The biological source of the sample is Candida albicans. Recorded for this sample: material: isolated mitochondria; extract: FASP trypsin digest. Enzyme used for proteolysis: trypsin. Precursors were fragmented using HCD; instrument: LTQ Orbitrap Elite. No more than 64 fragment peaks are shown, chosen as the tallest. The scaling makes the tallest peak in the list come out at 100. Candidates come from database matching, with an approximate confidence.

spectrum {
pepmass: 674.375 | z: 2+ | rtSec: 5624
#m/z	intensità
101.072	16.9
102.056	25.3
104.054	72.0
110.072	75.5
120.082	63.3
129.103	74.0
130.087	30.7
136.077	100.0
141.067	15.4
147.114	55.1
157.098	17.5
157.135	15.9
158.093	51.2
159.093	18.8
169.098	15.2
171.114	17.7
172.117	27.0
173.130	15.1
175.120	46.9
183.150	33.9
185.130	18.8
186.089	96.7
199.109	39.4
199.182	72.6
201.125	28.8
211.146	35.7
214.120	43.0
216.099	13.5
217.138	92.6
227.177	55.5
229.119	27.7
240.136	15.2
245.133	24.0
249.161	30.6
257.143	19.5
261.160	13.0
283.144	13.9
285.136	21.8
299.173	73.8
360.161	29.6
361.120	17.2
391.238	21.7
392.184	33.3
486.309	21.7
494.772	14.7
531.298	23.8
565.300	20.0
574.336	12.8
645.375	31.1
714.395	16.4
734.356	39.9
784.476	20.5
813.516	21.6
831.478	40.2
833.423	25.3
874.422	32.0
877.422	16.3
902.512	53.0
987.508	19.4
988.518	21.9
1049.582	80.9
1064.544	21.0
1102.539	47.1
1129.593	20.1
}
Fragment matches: y1 +R (175.12), y5 (574.34), y6 +A (645.38), y8 +SV (831.48), y9 +A (902.51), y10 +F (1049.58), b2 +NA (186.09), b3 +I (299.17), a2 (158.09), immonium Q (101.07), immonium F (120.08)
Potential peptides:
#1 NAIFASVAQSAIR | 0.99
Mods: none; Calculated mass: 1346.7306 Da; Intensity explained: 25%; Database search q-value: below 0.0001; Taxon: Candida albicans; Order taken from the database: N1-A2, S6-V7, Q9-I12
Probable second peptide in the scan: MIDLC[+57.0215]NNPLTR (2+, m/z 673.83): b2 (245.13), b3 (360.16), y4 (486.31), y6 (714.40), y7 (874.42), y8 (987.51), y9 (1102.54)